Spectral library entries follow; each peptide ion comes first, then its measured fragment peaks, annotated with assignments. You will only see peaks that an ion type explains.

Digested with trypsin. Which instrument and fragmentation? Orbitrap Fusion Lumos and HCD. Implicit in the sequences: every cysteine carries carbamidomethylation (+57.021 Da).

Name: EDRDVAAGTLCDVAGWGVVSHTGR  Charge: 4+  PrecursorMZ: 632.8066
159.091 = 16 <imm W>; 276.066 = 20 <internal CD>; 333.188 = 12 <y3>; 375.135 = 18 <internal CDV>;
406.723 = 13 <y8 2+>; 449.208 = 26 <b9-H2O 2+>; 470.247 = 12 <y4>; 499.762 = 13 <y9 2+>;
505.750 = 14 <b10-H2O 2+>; 528.275 = 38 <y10 2+>; 557.283 = 51 <y5>; 563.794 = 66 <y11 2+>;
613.330 = 26 <y12 2+>; 615.279 = 17 <b5>; 643.283 = 20 <b12-H2O 2+>; 656.351 = 56 <y6>;
670.840 = 50 <y13 2+>; 686.309 = 38 <b6>; 750.859 = 100 <y14 2+>; 755.414 = 15 <y7>;
757.346 = 36 <b7>; 807.401 = 21 <y15 2+>; 812.441 = 70 <y8>; 814.365 = 33 <b8>;
897.411 = 54 <b9-H2O>; 915.420 = 77 <b9>; 998.518 = 15 <y9>; 1028.503 = 37 <b10>;
1055.541 = 42 <y10>; 1126.577 = 27 <y11>
Match confidence: near certain, 99%

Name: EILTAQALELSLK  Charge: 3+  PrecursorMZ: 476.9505
129.102 = 11 <y1-H2O>; 130.087 = 9 <y1-NH3>; 147.112 = 16 <y1>; 199.181 = 36 <internal IL-CO>;
215.139 = 44 <a2>; 227.177 = 54 <internal IL>; 243.134 = 28 <b2>; 260.195 = 20 <y2>;
301.151 = 12 <internal TAQ>; 338.208 = 10 <b3-H2O>; 347.232 = 36 <y3>; 439.257 = 30 <b4-H2O>;
442.264 = 18 <y8-H2O 2+>; 457.268 = 13 <b4>; 460.316 = 48 <y4>; 510.292 = 21 <b5-H2O>;
528.309 = 10 <b5>; 571.345 = 23 <y5-H2O>; 589.359 = 100 <y5>; 702.444 = 64 <y6>;
709.390 = 20 <b7-H2O>; 773.481 = 81 <y7>; 884.513 = 23 <y8-NH3>; 901.536 = 13 <y8>;
972.563 = 15 <y9>
Match confidence: near certain, 99%